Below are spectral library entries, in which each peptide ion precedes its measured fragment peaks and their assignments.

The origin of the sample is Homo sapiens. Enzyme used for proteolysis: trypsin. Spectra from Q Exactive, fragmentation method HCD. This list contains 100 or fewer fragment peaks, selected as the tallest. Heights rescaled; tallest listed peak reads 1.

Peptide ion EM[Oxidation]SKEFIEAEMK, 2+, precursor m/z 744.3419
<peaks>
(129.10 1.000) "y1-H2O"
(278.15 0.774) "y2"
(147.11 0.708) "y1"
(996.47 0.664) "y8"
(666.37 0.632)
(703.34 0.591) "y6-NH3"
(735.33 0.569) "p-H2O^2+"
(867.42 0.557) "y7"
(599.38 0.400)
(735.91 0.382)
(1211.60 0.382) "y10"
(216.13 0.379) "internal SK"
(712.34 0.354) "p-CH4SO^2+"
(196.06 0.318)
(607.27 0.300) "y5"
(478.23 0.288) "y4"
(130.09 0.285) "y1-NH3"
(720.36 0.228) "y6"
(735.42 0.212)
(104.05 0.196) "imm(M)"
(102.06 0.195) "a1"
(267.12 0.192)
(259.07 0.191) "b2-H2O"
(277.08 0.186) "b2"
(1124.57 0.182) "y9"
(1199.58 0.171)
(213.09 0.156) "b2-CH4SO"
(910.51 0.152)
(679.82 0.152) "y11^2+"
(539.24 0.142)
(407.20 0.140) "y3"
(290.08 0.138)
(389.18 0.138) "y3-H2O"
(1146.53 0.120) "b10-CH4SO"
(714.41 0.119)
(734.94 0.117)
(129.07 0.116)
(276.15 0.107)
(750.31 0.106) "b6-H2O"
(978.46 0.102) "y8-H2O"
(904.40 0.101)
(934.45 0.100)
(258.14 0.099) "internal KE"
(303.88 0.098)
(389.24 0.094)
(185.09 0.093)
(590.28 0.092)
(1230.69 0.089)
(606.30 0.089) "y10^2+"
(562.78 0.088) "y9^2+"
(198.12 0.087) "internal SK-H2O"
(175.12 0.087)
(241.13 0.086)
(1210.53 0.085) "b10"
(452.70 0.084)
(1063.47 0.084) "b9-H2O"
(195.08 0.082)
(884.49 0.080)
(603.24 0.079) "b5-H2O"
(341.09 0.075)
(760.44 0.074)
(719.32 0.061)
(1074.59 0.054)
(722.41 0.052)
(589.27 0.051) "y5-H2O"
(110.07 0.051)
(999.47 0.049)
(1039.55 0.048)
(1045.46 0.048)
(734.44 0.048)
(260.14 0.047) "y2-H2O"
(863.40 0.047) "b7-H2O"
(272.07 0.045)
(557.26 0.045) "b5-CH4SO"
(167.08 0.044)
(597.30 0.044) "y10-H2O^2+"
(759.44 0.044)
(136.08 0.043)
(992.44 0.043) "b8-H2O"
(1081.48 0.043) "b9"
(346.10 0.043) "b3-H2O"
(585.23 0.043)
(330.13 0.042) "internal EAE"
(1288.64 0.042)
(686.31 0.042)
(621.25 0.041) "b5"
(1017.49 0.040) "b9-CH4SO"
(211.14 0.039)
(1128.51 0.039)
(805.41 0.038)
(521.23 0.037)
(727.41 0.037)
(694.83 0.036)
(258.16 0.036)
(1192.51 0.035) "b10-H2O"
(133.04 0.035)
(601.21 0.035)
(694.33 0.034)
(881.41 0.034) "b7"
(1271.59 0.034)
</peaks>
Confidence in the match: 0.99